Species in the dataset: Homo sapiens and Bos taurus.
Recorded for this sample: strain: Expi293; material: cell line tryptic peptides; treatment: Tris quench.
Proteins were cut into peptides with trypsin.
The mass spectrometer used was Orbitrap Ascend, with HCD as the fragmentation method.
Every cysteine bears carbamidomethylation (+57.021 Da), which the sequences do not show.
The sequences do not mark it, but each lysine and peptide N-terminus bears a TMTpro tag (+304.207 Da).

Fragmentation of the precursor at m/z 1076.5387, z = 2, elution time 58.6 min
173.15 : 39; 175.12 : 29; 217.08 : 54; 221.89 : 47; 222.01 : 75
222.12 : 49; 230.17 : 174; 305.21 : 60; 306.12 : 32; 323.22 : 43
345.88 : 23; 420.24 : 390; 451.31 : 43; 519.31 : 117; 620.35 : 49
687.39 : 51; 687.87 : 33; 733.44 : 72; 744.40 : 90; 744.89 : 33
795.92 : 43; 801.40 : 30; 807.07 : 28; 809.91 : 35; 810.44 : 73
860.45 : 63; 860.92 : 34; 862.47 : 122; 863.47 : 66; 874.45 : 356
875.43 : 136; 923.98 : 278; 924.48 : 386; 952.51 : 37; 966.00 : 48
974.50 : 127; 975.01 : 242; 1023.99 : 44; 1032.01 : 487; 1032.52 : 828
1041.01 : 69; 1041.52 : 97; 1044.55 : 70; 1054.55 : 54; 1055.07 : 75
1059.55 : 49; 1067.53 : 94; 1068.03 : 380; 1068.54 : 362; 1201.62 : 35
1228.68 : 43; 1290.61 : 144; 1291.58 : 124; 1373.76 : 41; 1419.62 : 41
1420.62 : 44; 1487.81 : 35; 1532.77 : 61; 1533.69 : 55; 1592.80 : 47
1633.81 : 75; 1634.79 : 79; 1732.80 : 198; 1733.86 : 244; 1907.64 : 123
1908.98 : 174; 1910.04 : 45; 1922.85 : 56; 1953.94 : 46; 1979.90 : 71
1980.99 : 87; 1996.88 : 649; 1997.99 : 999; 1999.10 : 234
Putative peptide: DVTLENRLQNMEVTDA
Confidence: high
Mods: only the fixed ones
Formula: C83[13C]7H151N23[15N]2O33S
Monoisotopic mass: 2151.0802 Da
Precursor error: -8.1 ppm
Intensity explained: 47%
Backbone bonds with an ion: 11 of 15
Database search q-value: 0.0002
Organism: Homo sapiens
Neutral mass: 2151.063 Da
Peak assignments: 305.21 = whole tag, 306.12 = y3, 420.24 = b1, 519.31 = b2, 620.35 = b3, 687.39 = b9^2+, 733.44 = b4, 744.40 = b10^2+, 801.40 = b11-NH3^2+, 862.47 = b5, 874.45 = b12^2+, 923.98 = b13^2+, 924.48 = b13^2+ isotope, 966.00 = b14-NH3^2+, 974.50 = b14^2+, 975.01 = b14^2+ isotope, 1032.01 = b15^2+, 1032.52 = b15^2+ isotope, 1067.53 = prec-H2O^2+, 1068.03 = prec-NH3^2+, 1228.68 = b8-NH3, 1290.61 = y11, 1373.76 = b9, 1419.62 = y12, 1420.62 = y12 isotope, 1487.81 = b10, 1633.81 = y14